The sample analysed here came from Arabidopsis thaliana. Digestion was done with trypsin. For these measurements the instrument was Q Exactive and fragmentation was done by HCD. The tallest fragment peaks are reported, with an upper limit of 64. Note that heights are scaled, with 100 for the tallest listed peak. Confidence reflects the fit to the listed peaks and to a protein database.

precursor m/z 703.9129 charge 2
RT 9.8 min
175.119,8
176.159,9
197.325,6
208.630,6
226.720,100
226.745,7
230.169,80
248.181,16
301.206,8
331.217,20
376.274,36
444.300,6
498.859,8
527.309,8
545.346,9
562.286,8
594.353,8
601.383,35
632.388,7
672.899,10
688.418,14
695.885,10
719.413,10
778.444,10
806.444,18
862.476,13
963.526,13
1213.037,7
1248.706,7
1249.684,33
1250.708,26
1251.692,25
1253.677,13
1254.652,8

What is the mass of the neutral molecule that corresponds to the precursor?
1405.811 Da [(m/z − 1.00728) × 2].

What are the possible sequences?
(+229.16)-TLTSSSPQK(+229.16), confident, 99%

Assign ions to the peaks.
230.169  cleaved tag
331.217  b1
376.274  y1
444.300  b2
545.346  b3
601.383  y3
688.418  y4
719.413  b5
778.444  a6
806.444  b6
862.476  y6
963.526  y7

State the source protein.
Protein SEEDLING PLASTID DEVELOPMENT 1 (SPD1, F4J3R7), residues 658 to 666; the same sequence is also encoded elsewhere (other genes: 2).

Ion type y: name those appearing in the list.
y1, y3, y4, y6 and y7.